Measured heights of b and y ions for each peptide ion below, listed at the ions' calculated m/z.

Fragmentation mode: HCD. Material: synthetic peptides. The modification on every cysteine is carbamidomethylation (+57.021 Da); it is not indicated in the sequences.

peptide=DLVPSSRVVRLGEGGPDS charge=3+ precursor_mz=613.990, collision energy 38
<pre>
106.050   9 y1
229.118   49 b2
318.130   7 y3
328.187   4 b3
375.151   2 y4
664.849   1 y13(2+)
708.365   3 y14(2+)
733.410   2 b14(2+)
756.892   100 y15(2+)
761.920   8 b15(2+)
806.426   19 y16(2+)
810.447   2 b16(2+)
867.960   8 b17(2+)
887.422   2 y9
986.490   1 y10
1085.559   2 y11
</pre>

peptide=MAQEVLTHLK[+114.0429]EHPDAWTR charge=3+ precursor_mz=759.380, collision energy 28
<pre>
175.119   18 y1
203.085   19 b2
331.143   23 b3
373.185   7 y6(2+)
460.186   32 b4
506.236   7 y8(2+)
533.283   27 y4
559.254   14 b5
627.305   18 y9(2+)
648.310   7 y5
683.847   10 y10(2+)
745.363   67 y6
752.376   58 y11(2+)
766.388   13 b12(2+)
802.900   69 y12(2+)
859.442   100 y13(2+)
882.422   17 y7
908.976   69 y14(2+)
910.445   10 b8
973.498   82 y15(2+)
1011.464   17 y8
1037.527   37 y16(2+)
1073.045   19 y17(2+)
1253.602   11 y9
1366.686   8 y10
</pre>

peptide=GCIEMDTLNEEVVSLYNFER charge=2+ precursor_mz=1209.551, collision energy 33
<pre>
175.119   18 y1
218.059   44 b2
304.162   7 y2
331.143   21 b3
451.230   12 y3
460.186   19 b4
565.273   29 y4
591.227   6 b5
706.253   5 b6
728.336   45 y5
807.301   8 b7
841.420   21 y6
928.452   100 y7
1027.521   57 y8
1126.589   35 y9
1163.471   3 b10
1255.632   32 y10
1292.513   1 b11
1384.674   22 y11
1498.717   40 y12
1611.801   11 y13
1712.849   8 y14
1827.876   6 y15
</pre>

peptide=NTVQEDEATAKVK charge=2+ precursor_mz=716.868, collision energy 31
<pre>
147.113   15 y1
216.098   80 b2
246.181   18 y2
315.166   27 b3
374.276   13 y3
443.225   6 b4
445.313   13 y4
546.361   14 y5
559.788   18 y10(2+)
572.267   4 b5
609.322   37 y11(2+)
617.398   17 y6
659.846   14 y12(2+)
687.294   1 b6
746.441   24 y7
816.337   1 b7
861.468   49 y8
990.510   75 y9
1118.569   100 y10
1217.637   38 y11
1286.622   5 b12
</pre>

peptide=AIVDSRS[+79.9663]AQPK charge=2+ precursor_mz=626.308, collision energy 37
<pre>
147.113   20 y1
185.128   28 b2
244.166   100 y2
372.224   2 y3
427.200   4 y7(2+)
534.248   3 y9(2+)
642.357   4 b6
968.420   4 y8
1008.451   22 b9
</pre>

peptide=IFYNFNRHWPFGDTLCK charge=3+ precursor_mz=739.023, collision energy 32
<pre>
147.113   51 y1
261.160   40 b2
307.143   51 y2
420.228   13 y3
469.226   20 y8(2+)
521.275   30 y4
538.266   4 b4
546.772   12 b8(2+)
562.266   7 y9(2+)
636.302   13 y5
639.812   14 b9(2+)
688.338   7 b10(2+)
693.324   28 y6
708.846   9 y11(2+)
765.867   7 y12(2+)
799.377   7 b6
839.401   20 y13(2+)
840.392   28 y7
847.897   18 b13(2+)
896.423   24 y14(2+)
898.421   9 b14(2+)
937.445   100 y8
955.478   21 b7
977.954   41 y15(2+)
1051.489   19 y16(2+)
1092.537   46 b8
1123.524   10 y9
1278.617   15 b9
</pre>

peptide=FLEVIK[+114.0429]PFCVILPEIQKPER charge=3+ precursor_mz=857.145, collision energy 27
<pre>
175.119   5 y1
261.160   33 b2
390.202   35 b3
401.214   11 y3
489.271   35 b4
498.777   38 y8(2+)
555.319   8 y9(2+)
602.355   24 b5
657.368   10 y5
770.452   11 y6
844.493   16 b6
863.471   64 y14(2+)
984.540   51 y15(2+)
996.547   100 y8
1041.082   30 y16(2+)
1090.617   11 y17(2+)
1109.631   25 y9
1155.138   13 y18(2+)
1222.715   12 y10
</pre>

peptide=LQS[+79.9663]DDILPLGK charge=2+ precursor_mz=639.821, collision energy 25
<pre>
147.113   8 y1
204.134   14 y2
242.150   35 b2
317.218   4 y3
409.148   4 b3
414.271   100 y4
524.175   3 b4
527.355   20 y5
583.279   19 y10(2+)
752.286   10 b6
755.466   6 y7
865.370   22 b7
870.493   10 y8
1037.491   39 y9
1075.507   3 b9
1132.529   3 b10
</pre>

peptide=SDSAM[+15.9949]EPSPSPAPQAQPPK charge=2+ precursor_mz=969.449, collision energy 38
<pre>
147.113   4 y1
203.066   6 b2
244.166   32 y2
290.098   7 b3
341.218   100 y3
361.135   10 b4
467.261   6 y9(2+)
469.277   4 y4
508.171   9 b5
510.777   2 y10(2+)
540.314   4 y5
559.304   3 y11(2+)
637.213   6 b6
651.346   3 y13(2+)
734.266   2 b7
765.425   33 y7
821.298   2 b8
836.462   3 y8
933.515   26 y9
1020.547   4 y10
1117.600   21 y11
1204.632   4 y12
1301.685   27 y13
1430.727   1 y14
</pre>

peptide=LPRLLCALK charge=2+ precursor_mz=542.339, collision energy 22
<pre>
147.113   88 y1
260.197   24 y2
331.234   13 y3
367.245   11 b3
412.744   42 b7(2+)
437.271   10 y7(2+)
469.286   25 b8(2+)
485.797   14 y8(2+)
491.265   5 y4
593.413   10 b5
717.433   6 y6
753.444   8 b6
824.481   58 b7
937.565   100 b8
</pre>